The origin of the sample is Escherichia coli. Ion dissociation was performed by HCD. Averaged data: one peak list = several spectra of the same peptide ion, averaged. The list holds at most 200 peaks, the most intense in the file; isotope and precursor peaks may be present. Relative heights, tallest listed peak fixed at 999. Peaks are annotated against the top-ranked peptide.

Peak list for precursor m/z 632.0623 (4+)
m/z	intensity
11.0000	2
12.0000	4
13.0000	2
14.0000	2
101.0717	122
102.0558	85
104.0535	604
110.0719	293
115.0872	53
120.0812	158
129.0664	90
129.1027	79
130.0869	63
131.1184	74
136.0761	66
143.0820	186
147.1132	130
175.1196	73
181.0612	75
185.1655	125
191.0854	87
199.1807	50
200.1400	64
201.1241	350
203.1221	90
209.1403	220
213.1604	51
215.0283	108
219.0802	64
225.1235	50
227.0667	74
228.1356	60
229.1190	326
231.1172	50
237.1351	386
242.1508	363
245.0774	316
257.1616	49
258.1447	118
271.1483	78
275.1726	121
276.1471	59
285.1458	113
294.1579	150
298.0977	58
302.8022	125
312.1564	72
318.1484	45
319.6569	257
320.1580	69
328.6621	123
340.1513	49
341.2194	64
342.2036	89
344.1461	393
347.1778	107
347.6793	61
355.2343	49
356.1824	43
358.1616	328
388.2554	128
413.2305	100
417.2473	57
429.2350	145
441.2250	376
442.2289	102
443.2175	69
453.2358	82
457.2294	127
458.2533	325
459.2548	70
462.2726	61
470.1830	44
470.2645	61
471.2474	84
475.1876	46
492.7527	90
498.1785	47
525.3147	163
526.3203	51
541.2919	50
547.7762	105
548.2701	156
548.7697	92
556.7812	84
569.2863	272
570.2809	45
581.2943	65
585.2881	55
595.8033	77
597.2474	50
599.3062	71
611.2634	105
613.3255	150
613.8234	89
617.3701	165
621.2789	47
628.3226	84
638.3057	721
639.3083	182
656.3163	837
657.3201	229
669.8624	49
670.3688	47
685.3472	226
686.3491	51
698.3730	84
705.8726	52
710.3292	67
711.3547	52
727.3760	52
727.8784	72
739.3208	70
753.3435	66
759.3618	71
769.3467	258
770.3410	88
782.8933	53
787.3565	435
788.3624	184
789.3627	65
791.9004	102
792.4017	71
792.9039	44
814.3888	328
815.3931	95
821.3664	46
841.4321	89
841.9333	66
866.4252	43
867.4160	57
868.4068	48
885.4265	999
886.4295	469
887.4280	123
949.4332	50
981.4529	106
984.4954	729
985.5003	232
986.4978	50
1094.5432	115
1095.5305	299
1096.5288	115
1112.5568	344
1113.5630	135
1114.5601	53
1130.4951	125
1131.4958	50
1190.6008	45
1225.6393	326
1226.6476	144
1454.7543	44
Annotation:
y1: 147.1132
y2: 275.1726
y3: 388.2554
y4: 525.3147
y5: 685.3472
y5+++: 229.1190
y6: 814.3888
y7: 885.4265
y7++: 443.2175
y8: 984.4954
y8++: 492.7527
y9: 1112.5568
y9++: 556.7812
y10: 1225.6393
y10++: 613.3255
y11++: 669.8624
y12++: 727.3760
b2: 237.1351
b3: 294.1579
b4: 441.2250
b5: 569.2863
b5++: 285.1458
b6: 656.3163
b6++: 328.6621
b7: 787.3565
y1-H2O: 129.1027
y1-NH3: 130.0869
y2-H2O: 257.1616
y2-NH3: 258.1447
y7-H2O: 867.4160
y9-H2O: 1094.5432
y9-NH3: 1095.5305
y9-H2O++: 547.7762
y9-NH3++: 548.2701
b3-H2O: 276.1471
b6-H2O: 638.3057
b6-H2O++: 319.6569
b7-H2O: 769.3467
a2: 209.1403
a4: 413.2305
a5: 541.2919
a6: 628.3226
a7: 759.3618
SM-CO internal: 191.0854
QV-CO internal: 200.1400
MV-CO internal: 203.1221
SM internal: 219.0802
QV internal: 228.1356
MV internal: 231.1172
LQ internal: 242.1508
C(cam)H internal: 298.0977
SMV internal: 318.1484
LQV internal: 341.2194
DIL internal: 342.2036
ILQ internal: 355.2343
DILQ internal: 470.2645
AEC(cam)H internal: 498.1785
immonium Q: 101.0717
immonium E: 102.0558
immonium M: 104.0535
immonium H: 110.0719
immonium F: 120.0812
b6-H2O++ isotope: 320.1580
b4 isotope: 442.2289
y4 isotope: 526.3203
y9-NH3++ isotope: 548.7697
b5 isotope: 570.2809
y10++ isotope: 613.8234
b6-H2O isotope: 639.3083
b6 isotope: 657.3201
y11++ isotope: 670.3688
y5 isotope: 686.3491
y12++ isotope: 727.8784
b7-H2O isotope: 770.3410
b7 isotope: 788.3624
b7 2nd isotope: 789.3627
y6 isotope: 815.3931
y7-H2O isotope: 868.4068
y7 isotope: 886.4295
y7 2nd isotope: 887.4280
y8 isotope: 985.5003
y8 2nd isotope: 986.4978
y9-NH3 isotope: 1096.5288
y9 isotope: 1113.5630
y9 2nd isotope: 1114.5601
y10 isotope: 1226.6476
Proposed sequence: HVGFQSMVE(cam)DILQVAEC(cam)HLQK
Conf.: more likely than not, 70%
Not ruled out: HVGFQSM(cam)VEDILQVAEC(cam)HLQK, less likely, 15%; HVGFQSMVED(cam)ILQVAEC(cam)HLQK, less likely, 10%
Too few site-determining ions to place the modification firmly.